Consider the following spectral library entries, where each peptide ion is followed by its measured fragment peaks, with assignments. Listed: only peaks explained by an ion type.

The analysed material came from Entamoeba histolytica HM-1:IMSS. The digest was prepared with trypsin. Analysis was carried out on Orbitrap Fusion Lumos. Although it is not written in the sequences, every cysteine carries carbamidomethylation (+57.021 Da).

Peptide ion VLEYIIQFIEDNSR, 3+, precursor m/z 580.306
158.092;3.8% = y1-17
175.119;10.9% = y1
185.165;38.7% = a2
213.160;25.1% = b2
245.124;3.7% = y2-17
342.202;88.1% = b3
376.193;32.0% = y3
388.186;4.7% = int(LEY-18)
389.219;4.0% = int(IQF)
406.197;19.7% = int(LEY)
477.271;5.5% = a4
491.221;31.3% = y4
495.735;6.7% = y8-18^2
505.266;24.8% = b4
519.282;14.6% = int(LEYI)
602.253;10.3% = y5-18
603.242;4.5% = y5-17
618.350;28.2% = b5
620.263;100.0% = y5
731.434;6.9% = b6
733.346;55.5% = y6
880.415;63.1% = y7
991.449;14.6% = y8-17
1008.472;19.4% = y8
1121.558;11.0% = y9
ID confidence: confident

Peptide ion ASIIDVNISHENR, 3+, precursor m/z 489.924
159.076;35.7% = b2
175.119;58.5% = y1
254.151;34.0% = b3-18
289.161;21.9% = y2
329.145;24.4% = int(DVN)
418.205;15.0% = y3
435.216;26.7% = y7^2
442.230;12.7% = int(IDVN)
484.750;34.0% = y8^2
542.263;51.0% = y9^2
555.264;41.3% = y4
598.805;56.8% = y10^2
642.295;100.0% = y5
755.378;37.0% = y6
869.421;61.9% = y7
968.490;13.4% = y8
1083.514;38.6% = y9
ID confidence: confident

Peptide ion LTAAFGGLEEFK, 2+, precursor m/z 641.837
145.097;12.5% = int(TA-28)
147.113;45.3% = y1
173.092;21.8% = int(TA)
187.144;72.9% = a2
197.129;79.7% = b2-18
215.139;56.8% = b2
228.134;11.0% = int(GGL)
244.129;27.6% = int(TAA)
268.166;68.4% = b3-18
286.177;17.2% = b3
294.182;31.3% = y2
357.214;13.5% = b4
405.215;14.2% = y3-18
406.198;12.3% = y3-17
423.224;10.9% = y3
552.268;18.7% = y4
779.393;100.0% = y7
926.461;85.4% = y8
997.498;51.3% = y9
1068.536;69.5% = y10
1169.578;16.0% = y11
ID confidence: confident

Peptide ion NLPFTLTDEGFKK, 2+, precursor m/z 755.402
187.144;2.7% = int(TL-28)
200.139;100.0% = a2
215.139;4.0% = int(TL)
217.134;38.5% = int(PF-28)
228.134;17.6% = b2
245.129;25.4% = int(PF)
275.208;5.2% = y2
325.187;9.0% = b3
328.166;7.8% = int(PFT-18)
346.176;15.9% = int(PFT)
422.277;2.2% = y3
459.260;4.3% = int(LPFT)
479.298;6.5% = y4
510.771;2.6% = y9-18^2
519.777;3.2% = y9^2
584.305;3.2% = y10-18^2
590.331;2.7% = y5-18
593.310;4.8% = y10^2
608.340;15.0% = y5
632.832;16.2% = y11-18^2
641.837;48.2% = y11^2
675.337;6.3% = int(PFTLTD)
723.367;8.4% = y6
824.414;25.4% = y7
937.499;18.3% = y8
1020.539;3.8% = y9-18
1021.529;2.3% = y9-17
1038.545;53.2% = y9
1185.615;22.3% = y10
1264.655;5.1% = y11-18
1282.667;66.1% = y11
ID confidence: confident

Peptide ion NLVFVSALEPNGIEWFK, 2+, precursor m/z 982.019
200.139;65.3% = a2
219.149;14.1% = int(VF-28)
228.135;93.8% = b2
247.143;16.3% = int(VF)
294.182;13.4% = y2
299.208;8.8% = a3
309.192;9.0% = b3-18
310.176;13.2% = b3-17
327.203;98.9% = b3
334.177;9.3% = int(FVS)
382.208;18.8% = int(PNGI)
474.271;30.4% = b4
480.261;13.9% = y3
511.255;12.3% = int(PNGIE)
609.305;31.3% = y4
660.370;8.5% = b6
697.330;12.8% = int(PNGIEW)
713.396;12.9% = b7-18
779.402;12.9% = y6
990.504;100.0% = y8
1119.547;19.5% = y9
1232.630;27.8% = y10
1303.667;21.7% = y11
1390.701;50.2% = y12
1489.766;18.5% = y13
1636.840;25.0% = y14
ID confidence: confident

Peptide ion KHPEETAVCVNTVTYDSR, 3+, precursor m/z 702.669
173.129;6.9% = int(TV-28)
175.119;6.9% = y1
198.087;5.8% = int(NT-18)
199.108;4.3% = int(PE-28)
201.123;4.2% = int(TV)
216.098;6.5% = int(NT)
227.103;7.6% = int(PE)
232.111;23.4% = int(VC-28)
260.106;15.3% = int(VC)
262.151;80.2% = y2
266.161;22.6% = b2
356.144;13.1% = int(PEE)
374.149;5.7% = int(CVN)
377.176;10.4% = y3
388.191;4.8% = b7-18^2
397.195;12.1% = b7^2
446.730;11.1% = b8^2
457.190;7.8% = int(PEET)
469.224;4.4% = y8-18^2
469.719;4.1% = y8-17^2
526.745;21.0% = b9^2
528.229;15.5% = int(PEETA)
540.241;18.2% = y4
576.279;6.3% = b10^2
627.299;10.6% = int(PEETAV)
633.301;4.3% = b11^2
641.288;100.0% = y5
674.820;8.6% = b12-18^2
683.826;4.3% = b12^2
722.346;7.5% = b6
740.356;59.9% = y6
775.372;8.5% = b7-18
793.383;39.3% = b7
841.404;49.6% = y7
874.443;10.3% = b8-18
892.452;47.3% = b8
937.435;20.8% = y8-18
938.425;30.8% = y8-17
955.447;83.6% = y8
1036.497;7.3% = y9-18
1037.489;10.5% = y9-17
1052.480;25.4% = b9
1054.513;29.9% = y9
1151.551;9.6% = b10
1196.536;6.4% = y10-18
1197.527;14.8% = y10-17
1214.546;17.7% = y10
1265.589;6.5% = b11
ID confidence: confident